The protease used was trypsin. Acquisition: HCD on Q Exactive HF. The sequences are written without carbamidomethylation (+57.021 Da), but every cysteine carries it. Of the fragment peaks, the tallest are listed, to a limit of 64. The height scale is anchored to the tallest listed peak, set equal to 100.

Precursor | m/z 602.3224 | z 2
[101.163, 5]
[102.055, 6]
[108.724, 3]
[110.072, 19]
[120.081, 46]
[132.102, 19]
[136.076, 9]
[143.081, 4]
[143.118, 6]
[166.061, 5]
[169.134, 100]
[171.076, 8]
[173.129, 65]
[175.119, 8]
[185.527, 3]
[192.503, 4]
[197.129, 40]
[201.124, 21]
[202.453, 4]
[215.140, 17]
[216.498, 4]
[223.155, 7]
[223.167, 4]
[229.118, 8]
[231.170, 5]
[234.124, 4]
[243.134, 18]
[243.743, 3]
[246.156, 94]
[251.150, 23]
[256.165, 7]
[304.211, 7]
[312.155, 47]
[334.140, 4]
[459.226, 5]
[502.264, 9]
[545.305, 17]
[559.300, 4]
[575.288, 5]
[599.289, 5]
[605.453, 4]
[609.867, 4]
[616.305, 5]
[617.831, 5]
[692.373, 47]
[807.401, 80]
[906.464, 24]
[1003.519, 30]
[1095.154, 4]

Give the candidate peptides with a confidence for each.
SLPVDFAIDAR (very strong)

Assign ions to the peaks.
175.119 y1, 246.156 y2, 545.305 y5, 692.373 y6, 807.401 y7, 906.464 y8, 1003.519 y9, 502.264 y9^2, 201.124 b2, 173.129 a2, 169.134 PV-CO internal, 197.129 PV internal, 229.118 ID internal, 312.155 PVD internal, 334.140 DFA internal, 459.226 PVDF internal, 120.081 immonium F

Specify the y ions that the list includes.
y1, y2, y5, y6, y7, y8 and y9.

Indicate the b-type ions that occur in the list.
b2.

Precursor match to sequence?
From the calculated m/z, 602.3220, an error of +0.6 ppm follows.

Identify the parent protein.
Filamin-B (FLNB, O75369), residues 1535 to 1545.